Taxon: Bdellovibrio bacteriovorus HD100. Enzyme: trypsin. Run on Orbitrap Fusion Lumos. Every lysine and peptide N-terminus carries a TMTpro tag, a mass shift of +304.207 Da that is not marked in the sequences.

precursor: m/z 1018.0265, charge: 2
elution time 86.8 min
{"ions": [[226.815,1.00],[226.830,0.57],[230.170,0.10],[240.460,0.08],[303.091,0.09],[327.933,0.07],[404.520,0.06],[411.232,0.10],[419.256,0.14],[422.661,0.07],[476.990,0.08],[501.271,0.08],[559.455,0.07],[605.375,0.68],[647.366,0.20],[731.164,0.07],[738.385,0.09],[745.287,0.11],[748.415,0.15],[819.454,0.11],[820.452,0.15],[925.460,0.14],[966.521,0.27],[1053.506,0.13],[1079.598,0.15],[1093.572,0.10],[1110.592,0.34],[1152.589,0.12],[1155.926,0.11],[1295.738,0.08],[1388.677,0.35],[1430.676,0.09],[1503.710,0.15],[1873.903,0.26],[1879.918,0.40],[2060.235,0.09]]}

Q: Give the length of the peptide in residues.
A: The peptide is 14 residues long.

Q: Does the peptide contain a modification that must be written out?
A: No modification to report.

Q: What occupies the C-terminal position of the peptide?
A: Arginine, i.e. R.

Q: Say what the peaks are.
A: b1 at 419.256, y5 at 605.375, b3 at 647.366, b5 at 925.460, b6 at 1053.506, y9-NH3 at 1093.572, y9 at 1110.592, b7 at 1152.589, y11 at 1388.677, b9 at 1430.676, y12 at 1503.710

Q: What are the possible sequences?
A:
1. NIDYDQVYDVLAFR [0.99]
Further peaks fit a co-eluting peptide: TLNDAFIILDESQNTTIEQM[Oxidation]K/3 at m/z 1016.87, with b4 at 748.415, b5 at 819.454, b6 at 966.521, b7 at 1079.598